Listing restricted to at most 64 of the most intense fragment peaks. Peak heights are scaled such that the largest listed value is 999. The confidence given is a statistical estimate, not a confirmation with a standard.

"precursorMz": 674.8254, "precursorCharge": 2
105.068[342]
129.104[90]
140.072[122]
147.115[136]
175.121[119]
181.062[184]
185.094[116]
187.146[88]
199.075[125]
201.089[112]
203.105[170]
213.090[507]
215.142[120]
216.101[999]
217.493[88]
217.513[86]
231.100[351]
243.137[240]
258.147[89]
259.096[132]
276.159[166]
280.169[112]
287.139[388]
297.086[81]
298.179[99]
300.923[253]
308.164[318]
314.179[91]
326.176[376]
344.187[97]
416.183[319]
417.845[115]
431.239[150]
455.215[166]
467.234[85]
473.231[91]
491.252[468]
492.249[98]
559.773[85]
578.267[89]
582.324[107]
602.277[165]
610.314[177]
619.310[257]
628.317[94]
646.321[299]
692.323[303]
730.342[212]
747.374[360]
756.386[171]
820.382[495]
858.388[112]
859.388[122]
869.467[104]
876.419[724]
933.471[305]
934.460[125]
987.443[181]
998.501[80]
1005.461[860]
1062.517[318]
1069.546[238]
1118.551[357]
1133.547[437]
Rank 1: ETIEEQQSQEK, probability 99%
Chemical formula: C54H89N15O25
Error: +15.4 ppm
Share of listed intensity explained: 46%
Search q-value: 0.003
Protein: Cadmium-translocating P-type ATPase (cadA, A0ABS7V426)
Taxon: Leuconostoc gelidum
Residues whose order the peaks leave open: E1-T2, S8-Q9
Peak labels: y1 (147.115), y2 (276.159), y4 (491.252), y5 (619.310), y6 (747.374), y7 (876.419), y8 (1005.461), y9 (1118.551), y9²⁺ (559.773), b2 (231.100), b3 (344.187), b4 (473.231), b5 (602.277), b7 (858.388), y1-H2O (129.104), y2-H2O (258.147), y6-NH3 (730.342), y7-NH3 (859.388), y8-H2O (987.443), b2-H2O (213.090), b3-H2O (326.176), b4-H2O (455.215), a2 (203.105), int TI-CO (187.146), int TI (215.142), int IE (243.137), int EE (259.096)
Looks chimeric with: SQAEIQNM[Oxidation]QQR (2+), giving y1 (175.121), b2 (216.101), b3 (287.139), b4 (416.183), y3 (431.239), y5 (692.323), y6 (820.382), y7 (933.471), y8 (1062.517), y9 (1133.547)

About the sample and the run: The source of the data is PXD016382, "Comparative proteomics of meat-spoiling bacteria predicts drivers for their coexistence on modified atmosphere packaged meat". Experimental condition: material: bacterial cells; medium: meat simulation medium; time: exponential growth phase. Proteolytic enzyme: trypsin. Acquired on Q Exactive HF-X with HCD.